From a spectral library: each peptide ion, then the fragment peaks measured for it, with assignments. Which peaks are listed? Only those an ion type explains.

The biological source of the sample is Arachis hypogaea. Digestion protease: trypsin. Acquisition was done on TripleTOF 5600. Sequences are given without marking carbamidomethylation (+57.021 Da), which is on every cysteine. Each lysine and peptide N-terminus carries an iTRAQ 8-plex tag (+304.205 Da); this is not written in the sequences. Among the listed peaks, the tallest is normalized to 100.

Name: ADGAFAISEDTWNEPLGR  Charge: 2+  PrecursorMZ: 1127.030
376.245	35	b1
425.248	10	y4-17
442.278	54	y4
491.275	100	b2
548.294	12	b3
553.313	8	y5-18
571.327	8	y5
619.336	32	b4
685.376	9	y6
738.405	8	a5
766.389	10	b5
837.438	15	b6
950.524	16	b7
972.488	40	y8
1087.523	10	y9
1118.056	15	prec-18^2
1216.558	7	y10
1281.618	13	b10
1303.592	24	y11
1416.686	18	y12
1487.727	15	y13
1665.801	13	b13-17
Confidence: confident

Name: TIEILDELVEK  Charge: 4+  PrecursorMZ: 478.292
342.206	10	ILD internal
388.250	55	y4-17^2
406.259	52	b1
451.313	41	y1
491.351	9	a2
501.335	16	b2-18
519.346	34	b2
562.342	19	y2-18
580.362	42	y2
620.397	11	a3
630.369	7	b3-18
648.392	100	b3
679.441	10	y3
761.476	35	b4
792.518	6	y4
874.543	7	b5
989.577	12	b6
Confidence: confident

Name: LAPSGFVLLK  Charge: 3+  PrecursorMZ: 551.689
390.301	6	a1
418.293	48	b1
451.319	100	y1
461.336	6	a2
489.333	53	b2
564.398	31	y2
677.493	7	y3
730.436	26	b5
849.510	15	a6
877.511	31	b6
976.579	8	b7
Confidence: confident

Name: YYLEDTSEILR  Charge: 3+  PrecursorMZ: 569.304
136.074	59	imm. Y
175.117	21	y1
199.071	6	DT-18 internal
217.079	10	DT internal
271.181	7	y2-17
288.202	10	y2
401.294	10	y3
440.287	9	a1
468.274	100	b1
530.327	8	y4
603.346	13	a2
617.372	15	y5
631.338	62	b2
718.399	10	y6
744.429	8	b3
833.448	27	y7
962.483	6	y8
Confidence: confident

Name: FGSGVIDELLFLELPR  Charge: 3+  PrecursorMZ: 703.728
215.137	11	EL-28 internal
243.133	21	EL internal
245.076	26	DE internal
255.144	55	y2-17
261.160	28	LF internal
272.170	49	y2
305.210	13	cleaved tag
385.256	52	y3
390.201	13	FLE internal
424.287	9	a1
452.273	47	b1
509.312	12	b2
514.301	35	y4
596.338	17	b3
627.382	58	y5
635.344	13	b4-18
653.356	95	b4
724.434	20	a5
752.431	87	b5
774.458	100	y6
865.500	13	b6
887.525	54	y7
980.524	34	b7
1000.615	12	y8
1109.573	8	b8
1110.568	10	b8 13C
1222.676	8	b9
Confidence: confident